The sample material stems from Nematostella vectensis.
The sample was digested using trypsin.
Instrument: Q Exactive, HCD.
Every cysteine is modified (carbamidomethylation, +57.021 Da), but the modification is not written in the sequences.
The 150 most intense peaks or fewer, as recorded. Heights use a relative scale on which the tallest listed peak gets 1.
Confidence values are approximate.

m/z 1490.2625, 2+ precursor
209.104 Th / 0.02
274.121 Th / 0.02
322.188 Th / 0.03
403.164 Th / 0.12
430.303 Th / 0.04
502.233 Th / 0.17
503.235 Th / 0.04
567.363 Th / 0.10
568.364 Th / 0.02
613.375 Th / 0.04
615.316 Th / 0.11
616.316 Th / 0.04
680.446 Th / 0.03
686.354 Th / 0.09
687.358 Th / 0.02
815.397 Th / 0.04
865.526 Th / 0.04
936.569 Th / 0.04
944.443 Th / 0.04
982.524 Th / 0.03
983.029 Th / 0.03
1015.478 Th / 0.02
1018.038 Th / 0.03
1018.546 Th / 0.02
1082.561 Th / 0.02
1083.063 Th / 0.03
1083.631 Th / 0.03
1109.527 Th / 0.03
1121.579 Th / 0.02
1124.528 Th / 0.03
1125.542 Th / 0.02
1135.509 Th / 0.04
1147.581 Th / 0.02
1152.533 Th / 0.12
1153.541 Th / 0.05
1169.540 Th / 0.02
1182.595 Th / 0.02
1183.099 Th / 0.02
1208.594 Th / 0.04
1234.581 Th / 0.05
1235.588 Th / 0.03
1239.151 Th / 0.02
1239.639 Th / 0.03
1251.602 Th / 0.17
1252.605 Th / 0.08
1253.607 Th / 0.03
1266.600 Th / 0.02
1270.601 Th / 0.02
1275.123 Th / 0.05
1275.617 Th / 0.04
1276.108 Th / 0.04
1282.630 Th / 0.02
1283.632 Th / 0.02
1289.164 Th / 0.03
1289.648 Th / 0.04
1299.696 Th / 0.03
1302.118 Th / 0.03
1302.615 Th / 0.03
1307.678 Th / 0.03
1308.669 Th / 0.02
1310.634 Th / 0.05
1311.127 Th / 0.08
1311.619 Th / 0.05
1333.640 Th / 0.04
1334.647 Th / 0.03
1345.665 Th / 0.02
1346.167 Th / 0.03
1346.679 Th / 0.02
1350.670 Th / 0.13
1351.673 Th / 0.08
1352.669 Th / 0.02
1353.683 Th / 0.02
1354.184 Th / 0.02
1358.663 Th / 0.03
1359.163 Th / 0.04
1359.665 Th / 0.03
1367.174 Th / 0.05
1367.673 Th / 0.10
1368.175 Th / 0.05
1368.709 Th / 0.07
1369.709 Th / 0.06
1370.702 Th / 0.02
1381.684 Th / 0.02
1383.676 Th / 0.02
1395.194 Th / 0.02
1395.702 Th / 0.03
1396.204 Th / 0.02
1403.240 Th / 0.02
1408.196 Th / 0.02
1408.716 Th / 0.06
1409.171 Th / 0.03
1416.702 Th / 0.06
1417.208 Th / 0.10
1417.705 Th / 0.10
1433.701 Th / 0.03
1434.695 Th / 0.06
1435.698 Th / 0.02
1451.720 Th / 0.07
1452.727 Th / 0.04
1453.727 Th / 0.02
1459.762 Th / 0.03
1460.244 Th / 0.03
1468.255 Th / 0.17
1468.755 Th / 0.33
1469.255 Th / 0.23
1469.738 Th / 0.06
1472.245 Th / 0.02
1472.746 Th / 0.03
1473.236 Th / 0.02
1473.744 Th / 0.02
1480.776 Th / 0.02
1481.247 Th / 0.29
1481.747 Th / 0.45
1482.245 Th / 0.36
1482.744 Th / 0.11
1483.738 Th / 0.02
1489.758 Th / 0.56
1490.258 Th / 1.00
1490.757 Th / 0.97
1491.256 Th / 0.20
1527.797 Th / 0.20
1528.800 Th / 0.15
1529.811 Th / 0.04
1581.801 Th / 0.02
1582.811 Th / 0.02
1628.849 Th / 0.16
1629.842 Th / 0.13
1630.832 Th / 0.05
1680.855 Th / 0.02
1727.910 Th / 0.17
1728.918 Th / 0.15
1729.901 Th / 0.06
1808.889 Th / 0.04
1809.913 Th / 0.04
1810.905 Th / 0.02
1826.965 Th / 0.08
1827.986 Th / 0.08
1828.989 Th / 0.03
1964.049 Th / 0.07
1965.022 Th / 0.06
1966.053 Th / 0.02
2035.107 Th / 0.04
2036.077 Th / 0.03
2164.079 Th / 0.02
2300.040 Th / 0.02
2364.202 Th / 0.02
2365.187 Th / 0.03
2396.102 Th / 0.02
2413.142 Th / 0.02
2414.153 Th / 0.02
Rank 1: [+27.9949]-M[+15.9949]VEVLAEEAHVVTPMSEFAGQIHAIVK
Match probability: 0.50
Not ruled out: something else [0.50]
Fragment annotation: 430.303 (y4), 567.363 (y5), 680.446 (y6), 865.526 (y8), 936.569 (y9), 1083.631 (y10), 1299.696 (y12), 1527.797 (y14), 1628.849 (y15), 1727.910 (y16), 1826.965 (y17), 1964.049 (y18), 982.524 (y18++), 2035.107 (y19), 1018.038 (y19++), 1082.561 (y20++), 2364.202 (y22), 1182.595 (y22++), 1239.151 (y23++), 2300.040 (b21), 2413.142 (b22), 1311.127 (b24++), 1367.673 (b25++), 1135.509 (b10-H2O), 1234.581 (b11-H2O), 1333.640 (b12-H2O), 1434.695 (b13-H2O), 2396.102 (b22-NH3), 1266.600 (b23-H2O++), 1302.118 (b24-H2O++), 1358.663 (b25-H2O++), 1481.247 (prec-H2O++), 1490.258 (prec++), 322.188 (int(IHA)), 568.364 (y5 isotope), 983.029 (y18++ isotope), 1018.546 (y19++ isotope), 1083.063 (y20++ isotope), 1183.099 (y22++ isotope), 1235.588 (b11-H2O isotope), 1302.615 (b24-H2O++ isotope), 1311.619 (b24++ isotope), 1334.647 (b12-H2O isotope), 1359.163 (b25-H2O++ isotope), 1359.665 (b25-H2O++ 2nd isotope), 1368.175 (b25++ isotope), 1435.698 (b13-H2O isotope), 1481.747 (prec-H2O++ isotope), 1482.245 (prec-H2O++ 2nd isotope), 1482.744 (prec-H2O++ 3rd isotope), 1490.757 (prec++ isotope), 1491.256 (prec++ 2nd isotope), 1528.800 (y14 isotope), 1529.811 (y14 2nd isotope), 1629.842 (y15 isotope), 1630.832 (y15 2nd isotope), 1728.918 (y16 isotope), 2365.187 (y22 isotope), 2414.153 (b22 isotope)